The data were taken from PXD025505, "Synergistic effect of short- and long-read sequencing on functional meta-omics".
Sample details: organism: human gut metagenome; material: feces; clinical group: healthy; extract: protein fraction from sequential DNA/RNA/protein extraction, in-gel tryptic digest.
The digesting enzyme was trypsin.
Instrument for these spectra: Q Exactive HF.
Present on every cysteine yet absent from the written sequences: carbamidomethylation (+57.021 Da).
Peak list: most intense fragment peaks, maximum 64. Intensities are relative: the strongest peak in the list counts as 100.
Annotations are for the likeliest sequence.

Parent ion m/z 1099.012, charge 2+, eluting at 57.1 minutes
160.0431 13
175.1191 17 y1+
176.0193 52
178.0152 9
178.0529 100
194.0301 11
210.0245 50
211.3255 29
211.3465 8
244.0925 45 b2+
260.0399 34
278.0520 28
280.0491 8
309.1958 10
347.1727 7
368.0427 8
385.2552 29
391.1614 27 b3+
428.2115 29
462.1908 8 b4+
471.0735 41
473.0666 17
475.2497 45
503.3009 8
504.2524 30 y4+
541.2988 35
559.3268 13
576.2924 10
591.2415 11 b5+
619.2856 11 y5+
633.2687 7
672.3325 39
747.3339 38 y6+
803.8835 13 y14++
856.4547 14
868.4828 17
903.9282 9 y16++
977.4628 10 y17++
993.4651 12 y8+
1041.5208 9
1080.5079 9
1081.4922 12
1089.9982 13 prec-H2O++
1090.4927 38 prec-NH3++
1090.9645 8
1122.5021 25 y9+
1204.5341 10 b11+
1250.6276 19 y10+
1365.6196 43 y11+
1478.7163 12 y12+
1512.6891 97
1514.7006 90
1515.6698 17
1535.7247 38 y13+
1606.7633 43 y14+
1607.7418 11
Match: DQFAEAGIDKEFVQDNQSR - 0.99
Theoretical neutral mass: 2196.0083 Da; Intensity explained: 34%; Cleavages seen: 14 of 18; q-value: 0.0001; Precursor neutral mass: 2196.009 Da; Order taken from the database: D1-Q2, F12-V13, N16-S18